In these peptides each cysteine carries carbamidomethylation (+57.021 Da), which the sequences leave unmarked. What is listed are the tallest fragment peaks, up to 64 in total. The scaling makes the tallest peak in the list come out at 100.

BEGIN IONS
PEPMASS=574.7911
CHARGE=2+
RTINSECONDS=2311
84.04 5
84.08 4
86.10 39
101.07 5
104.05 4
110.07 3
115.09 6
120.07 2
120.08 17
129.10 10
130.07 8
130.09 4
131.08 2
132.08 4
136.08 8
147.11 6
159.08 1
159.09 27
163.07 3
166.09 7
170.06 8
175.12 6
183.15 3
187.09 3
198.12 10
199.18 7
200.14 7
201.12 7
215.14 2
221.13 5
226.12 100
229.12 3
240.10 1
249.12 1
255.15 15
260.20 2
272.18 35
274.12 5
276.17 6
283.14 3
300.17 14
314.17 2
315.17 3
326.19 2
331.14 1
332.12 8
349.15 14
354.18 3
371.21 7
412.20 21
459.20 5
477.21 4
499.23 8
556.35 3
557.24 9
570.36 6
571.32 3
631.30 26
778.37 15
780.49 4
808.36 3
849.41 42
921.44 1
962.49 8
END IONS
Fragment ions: {"175.12": "y(1)", "276.17": "y(2)", "631.30": "y(5)", "778.37": "y(6)", "849.41": "y(7)", "962.49": "y(8)", "300.17": "b(2)", "371.21": "b(3)", "272.18": "a(2)", "84.04": "Imm-E-H2O", "86.10": "Imm-L/I", "120.08": "Imm-F", "159.09": "Imm-W"}
Likeliest peptide: WLAFPEETR (99%)
Precursor mass error: +1.3 ppm; Intensity explained: 41%; Bonds covered: 6 of 8; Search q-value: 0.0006

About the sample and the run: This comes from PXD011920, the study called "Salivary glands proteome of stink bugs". Conditions of this sample: material: salivary glands (mature females); extract: soluble protein, trypsin digest. Protein cleavage by trypsin. Spectra were acquired on Q Exactive Plus.